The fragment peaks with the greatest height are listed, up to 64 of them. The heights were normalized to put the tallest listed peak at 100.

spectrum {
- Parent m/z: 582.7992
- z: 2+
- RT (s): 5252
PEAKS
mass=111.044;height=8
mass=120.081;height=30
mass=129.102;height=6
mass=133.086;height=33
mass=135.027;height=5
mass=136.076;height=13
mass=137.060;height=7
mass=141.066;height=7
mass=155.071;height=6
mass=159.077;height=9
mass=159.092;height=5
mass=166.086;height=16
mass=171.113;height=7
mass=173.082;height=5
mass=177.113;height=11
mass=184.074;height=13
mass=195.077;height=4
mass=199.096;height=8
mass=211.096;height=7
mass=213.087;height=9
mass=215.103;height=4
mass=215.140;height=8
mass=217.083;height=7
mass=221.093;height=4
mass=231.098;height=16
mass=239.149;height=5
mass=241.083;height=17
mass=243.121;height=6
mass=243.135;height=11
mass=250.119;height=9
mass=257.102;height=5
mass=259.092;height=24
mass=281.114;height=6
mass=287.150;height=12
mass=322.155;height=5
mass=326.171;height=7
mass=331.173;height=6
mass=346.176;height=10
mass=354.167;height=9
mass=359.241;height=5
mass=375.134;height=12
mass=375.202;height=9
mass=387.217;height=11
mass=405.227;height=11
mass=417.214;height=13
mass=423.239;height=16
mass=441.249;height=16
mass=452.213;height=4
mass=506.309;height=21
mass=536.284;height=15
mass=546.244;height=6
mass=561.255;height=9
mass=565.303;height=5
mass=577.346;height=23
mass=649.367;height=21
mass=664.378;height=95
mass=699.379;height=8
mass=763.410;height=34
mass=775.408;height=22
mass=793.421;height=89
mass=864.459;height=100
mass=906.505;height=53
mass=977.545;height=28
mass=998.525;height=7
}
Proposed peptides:
* EEIESAFRAL | 99%
Chemical formula: C51H81N13O18 | Calculated mass: 1163.5823 Da | Share of listed intensity explained: 40% | Backbone bonds with an ion: 6 of 9 | Source protein: Spectrin alpha chain, non-erythrocytic 1 (SPTAN1, Q13813) | Protein positions: 2407-2416
Labelled peaks:
- 359.24: y3
- 506.31: y4
- 577.35: y5
- 664.38: y6
- 793.42: y7
- 906.51: y8
- 259.09: b2
- 775.41: y7-H2O
- 241.08: b2-H2O
- 354.17: b3-H2O
- 231.10: a2
- 120.08: imm(F)

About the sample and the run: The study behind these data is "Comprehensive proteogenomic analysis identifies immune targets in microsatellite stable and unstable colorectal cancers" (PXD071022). Source species: Homo sapiens. Sample details: material: primary tumor tissue (sigmoid colon); clinical group: colon adenocarcinoma; extract: HLA class I peptides (W6/32 immunoprecipitation). The peptides were analyzed without enzymatic digestion. Mass spectrometer: Orbitrap Ascend.